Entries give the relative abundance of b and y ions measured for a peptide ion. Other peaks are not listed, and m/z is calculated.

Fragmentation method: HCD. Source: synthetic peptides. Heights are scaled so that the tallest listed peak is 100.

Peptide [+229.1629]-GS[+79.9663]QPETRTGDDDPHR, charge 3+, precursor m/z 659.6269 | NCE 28
<pre>
1) 175.119 [8.0%] y1
2) 409.231 [91.0%] y3
3) 454.190 [4.0%] b2
4) 524.258 [9.0%] y4
5) 533.250 [2.0%] b7^2+
6) 582.249 [1.0%] b3
7) 585.268 [16.0%] y10^2+
8) 639.284 [5.0%] y5
9) 669.798 [12.0%] b10^2+
10) 698.316 [6.0%] y12^2+
11) 727.312 [15.0%] b11^2+
12) 762.345 [8.0%] y13^2+
13) 784.825 [100.0%] b12^2+
14) 808.344 [6.0%] b5
15) 901.881 [2.0%] b14^2+
</pre>

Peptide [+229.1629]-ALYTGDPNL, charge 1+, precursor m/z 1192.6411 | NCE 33
<pre>
1) 246.145 [3.0%] y2
2) 301.207 [23.0%] b1
3) 343.198 [10.0%] y3
4) 414.291 [34.0%] b2
5) 577.355 [26.0%] b3
6) 678.402 [14.0%] b4
7) 735.424 [8.0%] b5
8) 850.451 [100.0%] b6
9) 1061.547 [5.0%] b8
</pre>

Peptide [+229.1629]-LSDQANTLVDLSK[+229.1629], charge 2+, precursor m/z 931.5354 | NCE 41
<pre>
1) 343.254 [33.0%] b1
2) 376.276 [32.0%] y1
3) 430.286 [16.0%] b2
4) 463.308 [33.0%] y2
5) 545.313 [100.0%] b3
6) 576.392 [46.0%] y3
7) 673.372 [36.0%] b4
8) 691.419 [23.0%] y4
9) 744.409 [19.0%] b5
10) 790.487 [14.0%] y5
11) 858.452 [26.0%] b6
12) 903.571 [7.0%] y6
13) 959.500 [18.0%] b7
14) 1004.619 [4.0%] y7
15) 1072.584 [9.0%] b8
16) 1118.662 [3.0%] y8
17) 1171.652 [5.0%] b9
18) 1189.699 [2.0%] y9
19) 1286.679 [11.0%] b10
20) 1317.758 [2.0%] y10
21) 1399.763 [1.0%] b11
</pre>

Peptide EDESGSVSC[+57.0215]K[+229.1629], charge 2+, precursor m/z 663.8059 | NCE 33
<pre>
1) 245.077 [11.0%] b2
2) 374.119 [7.0%] b3
3) 376.276 [18.0%] y1
4) 477.250 [1.0%] y7^2+
5) 518.173 [1.0%] b5
6) 536.306 [27.0%] y2
7) 623.338 [100.0%] y3
8) 704.273 [1.0%] b7
9) 722.407 [24.0%] y4
10) 809.439 [14.0%] y5
11) 866.460 [22.0%] y6
12) 953.492 [13.0%] y7
</pre>

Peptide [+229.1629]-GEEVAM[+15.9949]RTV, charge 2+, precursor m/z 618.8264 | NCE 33
<pre>
1) 219.134 [27.5%] y2
2) 287.192 [10.0%] b1
3) 375.235 [15.0%] y3
4) 416.234 [42.5%] b2
5) 509.763 [100.0%] b7^2+
6) 545.277 [72.5%] b3
7) 560.287 [42.5%] b8^2+
8) 593.308 [12.5%] y5
9) 644.345 [70.0%] b4
10) 692.376 [17.5%] y6
11) 715.382 [82.5%] b5
12) 821.419 [17.5%] y7
13) 862.418 [17.5%] b6
14) 1018.519 [25.0%] b7
</pre>

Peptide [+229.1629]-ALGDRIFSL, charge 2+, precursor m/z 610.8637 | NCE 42
<pre>
1) 132.102 [21.6%] y1
2) 219.134 [52.3%] y2
3) 301.207 [84.1%] b1
4) 366.202 [5.7%] y3
5) 371.724 [100.0%] b5^2+
6) 414.291 [53.4%] b2
7) 428.266 [10.2%] b6^2+
8) 471.313 [30.7%] b3
9) 501.800 [14.8%] b7^2+
10) 545.316 [17.0%] b8^2+
11) 586.340 [86.4%] b4
12) 635.388 [50.0%] y5
13) 742.441 [2.3%] b5
14) 750.414 [2.3%] y6
15) 807.436 [20.5%] y7
16) 920.520 [14.8%] y8
</pre>

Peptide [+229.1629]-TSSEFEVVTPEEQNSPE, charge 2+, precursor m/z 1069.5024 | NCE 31
<pre>
1) 245.113 [100.0%] y2
2) 332.145 [17.0%] y3
3) 418.250 [3.0%] b2
4) 574.247 [4.0%] y5
5) 634.325 [14.0%] b4
6) 781.393 [9.0%] b5
7) 910.436 [47.0%] b6
8) 929.385 [19.0%] y8
9) 1009.504 [69.0%] b7
10) 1030.432 [13.0%] y9
11) 1108.572 [80.0%] b8
12) 1209.620 [61.0%] b9
13) 1435.715 [3.0%] b11
</pre>

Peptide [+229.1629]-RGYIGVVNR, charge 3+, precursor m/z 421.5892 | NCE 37
<pre>
1) 175.119 [46.0%] y1
2) 193.639 [6.0%] b1^2+
3) 222.150 [10.0%] b2^2+
4) 289.162 [13.0%] y2
5) 303.682 [5.0%] b3^2+
6) 360.224 [3.0%] b4^2+
7) 386.271 [3.0%] b1
8) 388.230 [37.0%] y3
9) 388.734 [39.0%] b5^2+
10) 438.269 [29.0%] b6^2+
11) 443.293 [3.0%] b2
12) 487.299 [15.0%] y4
13) 487.803 [7.0%] b7^2+
14) 544.320 [100.0%] y5
15) 544.824 [9.0%] b8^2+
16) 606.356 [9.0%] b3
17) 657.404 [14.0%] y6
18) 776.462 [36.0%] b5
19) 820.468 [7.0%] y7
20) 875.530 [16.0%] b6
21) 877.489 [14.0%] y8
</pre>

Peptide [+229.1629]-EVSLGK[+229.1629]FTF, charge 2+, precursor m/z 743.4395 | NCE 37
<pre>
1) 166.086 [10.0%] y1
2) 359.213 [100.0%] b1
3) 458.281 [54.0%] b2
4) 536.842 [44.0%] b6^2+
5) 545.313 [63.0%] b3
6) 610.376 [46.0%] b7^2+
7) 658.397 [27.0%] b4
8) 660.900 [49.0%] b8^2+
9) 715.419 [56.0%] b5
10) 771.460 [18.0%] y4
11) 828.482 [59.0%] y5
12) 941.566 [28.0%] y6
13) 1028.598 [69.0%] y7
14) 1127.666 [49.0%] y8
</pre>

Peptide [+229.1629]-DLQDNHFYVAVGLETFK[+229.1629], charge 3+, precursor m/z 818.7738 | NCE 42
<pre>
1) 345.197 [19.0%] b1
2) 376.276 [57.0%] y1
3) 458.281 [10.0%] b2
4) 476.738 [100.0%] b6^2+
5) 523.344 [18.0%] y2
6) 550.272 [43.0%] b7^2+
7) 586.340 [17.0%] b3
8) 624.392 [23.0%] y3
9) 631.804 [19.0%] b8^2+
10) 681.338 [7.0%] b9^2+
11) 701.367 [50.0%] b4
12) 753.434 [13.0%] y4
13) 815.410 [100.0%] b5
14) 866.518 [5.0%] y5
15) 923.540 [15.0%] y6
16) 952.469 [11.0%] b6
17) 1022.608 [7.0%] y7
18) 1093.646 [6.0%] y8
</pre>

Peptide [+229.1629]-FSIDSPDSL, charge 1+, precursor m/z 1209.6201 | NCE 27
<pre>
1) 377.239 [13.0%] b1
2) 431.214 [6.0%] y4
3) 464.271 [13.0%] b2
4) 518.246 [2.0%] y5
5) 577.355 [20.0%] b3
6) 692.382 [100.0%] b4
7) 779.414 [53.0%] b5
8) 833.389 [3.0%] y8
9) 876.466 [2.0%] b6
10) 991.493 [46.0%] b7
11) 1078.525 [12.0%] b8
</pre>

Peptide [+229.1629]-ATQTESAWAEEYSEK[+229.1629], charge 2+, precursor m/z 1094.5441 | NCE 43
<pre>
1) 301.207 [100.0%] b1
2) 376.276 [69.0%] y1
3) 402.255 [67.0%] b2
4) 505.318 [37.0%] y2
5) 530.314 [47.0%] b3
6) 592.350 [44.0%] y3
7) 631.361 [25.0%] b4
8) 755.414 [34.0%] y4
9) 760.404 [63.0%] b5
10) 847.436 [62.0%] b6
11) 884.456 [19.0%] y5
12) 918.473 [52.0%] b7
13) 1084.536 [11.0%] y7
14) 1104.552 [20.0%] b8
</pre>

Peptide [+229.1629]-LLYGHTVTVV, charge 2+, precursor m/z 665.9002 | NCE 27
<pre>
1) 217.155 [5.6%] y2
2) 318.202 [5.6%] y3
3) 343.254 [1.9%] b1
4) 407.245 [16.7%] b5^2+
5) 456.338 [1.9%] b2
6) 457.768 [66.7%] b6^2+
7) 507.303 [50.0%] b7^2+
8) 557.827 [100.0%] b8^2+
9) 607.361 [33.3%] b9^2+
10) 619.402 [1.9%] b3
11) 676.423 [5.6%] b4
12) 813.482 [7.4%] b5
13) 914.530 [3.7%] b6
14) 1013.598 [3.7%] b7
</pre>